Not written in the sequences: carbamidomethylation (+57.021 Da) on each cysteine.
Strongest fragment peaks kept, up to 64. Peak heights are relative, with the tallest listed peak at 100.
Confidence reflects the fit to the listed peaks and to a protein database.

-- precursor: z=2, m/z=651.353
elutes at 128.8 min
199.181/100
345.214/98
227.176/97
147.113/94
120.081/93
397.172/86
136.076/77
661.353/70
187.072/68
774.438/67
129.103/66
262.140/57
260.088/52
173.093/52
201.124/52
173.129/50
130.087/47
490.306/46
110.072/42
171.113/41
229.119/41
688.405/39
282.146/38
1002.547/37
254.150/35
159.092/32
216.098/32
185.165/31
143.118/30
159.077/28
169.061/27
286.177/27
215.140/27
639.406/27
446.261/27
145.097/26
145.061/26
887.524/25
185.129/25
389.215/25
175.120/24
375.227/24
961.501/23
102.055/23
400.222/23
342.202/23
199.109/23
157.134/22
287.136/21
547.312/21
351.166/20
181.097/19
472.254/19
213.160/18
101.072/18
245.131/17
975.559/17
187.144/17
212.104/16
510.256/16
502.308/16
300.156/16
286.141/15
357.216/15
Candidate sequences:
1. EGLDLLNTAIDK [0.99]
PTMs: none | Elemental formula: C56H96N14O21 | Calculated mass: 1300.6874 Da | Matched intensity: 40% | Bond coverage: 10 of 11 | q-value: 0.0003 | Protein match: Enolase (enol-1, Q27527) | Position in protein: 222-233 | Neutral mass: 1300.691 Da | Residues the ladder does not order: E1-G2
Marked peaks: 102.055 [a1]; 129.103 [y1-H2O]; 130.087 [y1-NH3]; 147.113 [y1]; 159.077 [a2]; 169.061 [b2-H2O]; 187.072 [b2]; 262.140 [y2]; 282.146 [b3-H2O]; 286.141 [internal-GLD]; 286.177 [internal-TAI]; 287.136 [internal-NTA]; 300.156 [b3]; 342.202 [internal-LDL]; 357.216 [y3-H2O]; 375.227 [y3]; 397.172 [b4-H2O]; 400.222 [internal-LNTA]; 446.261 [y4]; 510.256 [b5-H2O]; 547.312 [y5]; 661.353 [y6]; 774.438 [y7]; 887.524 [y8]; 1002.547 [y9]

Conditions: The study covers Caenorhabditis elegans and Homo sapiens. Proteolysis: trypsin. Acquisition: HCD on Q Exactive HF.